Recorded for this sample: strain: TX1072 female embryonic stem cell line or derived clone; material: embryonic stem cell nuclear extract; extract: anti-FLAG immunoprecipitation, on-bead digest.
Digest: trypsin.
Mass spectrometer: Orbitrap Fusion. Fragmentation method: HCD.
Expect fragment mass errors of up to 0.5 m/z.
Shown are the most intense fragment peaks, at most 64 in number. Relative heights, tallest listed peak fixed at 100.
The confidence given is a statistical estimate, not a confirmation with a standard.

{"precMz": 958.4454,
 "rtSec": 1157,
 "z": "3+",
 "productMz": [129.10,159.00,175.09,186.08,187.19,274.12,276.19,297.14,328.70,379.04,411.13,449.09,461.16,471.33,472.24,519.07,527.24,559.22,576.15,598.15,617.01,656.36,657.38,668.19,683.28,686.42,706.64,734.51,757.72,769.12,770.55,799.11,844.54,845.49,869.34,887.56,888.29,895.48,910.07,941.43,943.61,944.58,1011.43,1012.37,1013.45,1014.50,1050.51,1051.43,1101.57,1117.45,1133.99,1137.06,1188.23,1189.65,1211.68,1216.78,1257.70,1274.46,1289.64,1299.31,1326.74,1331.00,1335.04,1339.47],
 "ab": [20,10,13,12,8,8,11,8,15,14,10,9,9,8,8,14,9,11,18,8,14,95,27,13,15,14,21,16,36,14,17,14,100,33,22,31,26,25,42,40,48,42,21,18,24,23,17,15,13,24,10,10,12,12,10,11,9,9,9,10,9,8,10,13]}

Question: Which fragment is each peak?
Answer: 175.09: y1 +R; 276.19: y2 +T; 472.24: y4 +PV; 656.36: y6 +PS; 328.70: y6++; 757.72: y7 +T; 844.54: y8 +S; 943.61: y9 +V; 1101.57: y11 +SA; 1289.64: y13 +TS; 274.12: b3 +SVS; 576.15: b6 +NST; 686.42: b7-H2O; 159.00: a2; 559.22: y5 or b6-NH3; 657.38: y6 iso1; 845.49: y8 iso1

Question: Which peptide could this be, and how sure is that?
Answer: SVSNSTQTSSSSSQSETSSAVSTPSPVTR
Posterior probability: 99%
Other possibilities: none close

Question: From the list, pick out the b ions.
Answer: b3 and b6.

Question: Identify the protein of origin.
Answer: Rho GTPase-activating protein 7 (Dlc1, Q9R0Z9), residues 298 to 326.

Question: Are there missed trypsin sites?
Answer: None were missed.